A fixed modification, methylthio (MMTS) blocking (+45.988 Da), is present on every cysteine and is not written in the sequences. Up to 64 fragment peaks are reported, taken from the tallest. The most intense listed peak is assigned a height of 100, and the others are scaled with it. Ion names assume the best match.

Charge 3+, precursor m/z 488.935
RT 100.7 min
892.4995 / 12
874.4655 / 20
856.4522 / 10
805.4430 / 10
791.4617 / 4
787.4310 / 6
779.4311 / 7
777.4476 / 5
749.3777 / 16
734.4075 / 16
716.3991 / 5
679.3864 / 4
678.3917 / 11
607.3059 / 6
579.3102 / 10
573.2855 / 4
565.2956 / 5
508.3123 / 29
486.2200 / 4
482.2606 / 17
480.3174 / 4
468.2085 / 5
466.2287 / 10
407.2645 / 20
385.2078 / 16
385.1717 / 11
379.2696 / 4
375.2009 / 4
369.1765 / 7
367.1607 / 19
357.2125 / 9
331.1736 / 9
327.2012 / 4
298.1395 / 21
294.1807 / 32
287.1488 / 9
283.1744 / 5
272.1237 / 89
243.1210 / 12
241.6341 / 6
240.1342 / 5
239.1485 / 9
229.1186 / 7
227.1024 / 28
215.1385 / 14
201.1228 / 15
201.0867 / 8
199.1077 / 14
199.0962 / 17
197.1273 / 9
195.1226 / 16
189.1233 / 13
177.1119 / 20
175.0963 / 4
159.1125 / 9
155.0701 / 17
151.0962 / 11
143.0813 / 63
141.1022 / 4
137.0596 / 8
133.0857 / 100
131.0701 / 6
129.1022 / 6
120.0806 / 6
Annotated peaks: 143.0813 b2, 189.1233 y2, 272.1237 b3, 294.1807 int(PPV), 298.1395 int(PEA), 357.2125 a4, 385.1717 int(PEAS), 385.2078 b4, 407.2645 int(IPPV), 482.2606 b5, 508.3123 int(PPVLT), 573.2855 y6, 579.3102 b6, 678.3917 b7, 787.4310 y8, 791.4617 b8, 892.4995 b9
Proposed peptides:
1. AAEIPPVLTPEASVA - 0.99
Calculated monoisotopic mass: 1463.7872 Da; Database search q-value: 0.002; From protein: Biotin carboxyl carrier protein of acetyl-CoA carboxylase (AXG93_3932s1090, A0A176VKB0); Protein positions: 86-100; Taxon: Marchantia polymorpha; Cleavage: one end was not made by the enzyme

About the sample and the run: The sample comes from Marchantia polymorpha. Protease: trypsin. Instrument: Orbitrap Exploris 480, HCD.